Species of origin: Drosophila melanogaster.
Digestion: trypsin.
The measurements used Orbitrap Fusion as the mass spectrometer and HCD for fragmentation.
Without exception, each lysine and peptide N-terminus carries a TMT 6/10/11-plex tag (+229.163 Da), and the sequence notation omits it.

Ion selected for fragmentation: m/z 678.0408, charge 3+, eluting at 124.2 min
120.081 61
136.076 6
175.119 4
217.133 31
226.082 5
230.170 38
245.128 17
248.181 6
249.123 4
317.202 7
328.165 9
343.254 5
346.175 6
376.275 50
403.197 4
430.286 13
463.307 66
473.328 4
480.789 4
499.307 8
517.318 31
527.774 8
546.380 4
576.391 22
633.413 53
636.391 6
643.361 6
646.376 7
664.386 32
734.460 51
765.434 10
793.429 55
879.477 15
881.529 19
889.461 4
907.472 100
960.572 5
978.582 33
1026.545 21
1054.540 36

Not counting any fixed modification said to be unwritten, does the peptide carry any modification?
The answer is no.

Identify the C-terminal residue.
Lysine, written K.

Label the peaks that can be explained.
y1 376.275; y2 463.307; y3 576.391; y4 633.413; y5 734.460; y6 881.529; y7 978.582; b1 317.202; b2 430.286; b3 517.318; b4 664.386; b5 793.429; b6 907.472; b7 1054.540; y7-H2O 960.572; y7-H2O(2+) 480.789; b3-H2O 499.307; b4-H2O 646.376; b6-H2O 889.461; a4 636.391; a5 765.434; a6 879.477; a7 1026.545; internal-FP-CO 217.133; internal-FP 245.128; internal-FT 249.123; internal-PFT-H2O 328.165; internal-PFT 346.175; internal-PFTG 403.197; imm. F 120.081; intact tag 230.170

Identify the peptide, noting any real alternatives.
SLSFENFPFTGLSK
ID confidence: high

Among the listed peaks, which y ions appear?
y1, y2, y3, y4, y5, y6 and y7.

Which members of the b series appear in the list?
b1, b2, b3, b4, b5, b6 and b7.

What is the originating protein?
Alkaline phosphatase (Alp5, Q9VDG4), residues 113 to 126.

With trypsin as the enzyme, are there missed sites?
Zero.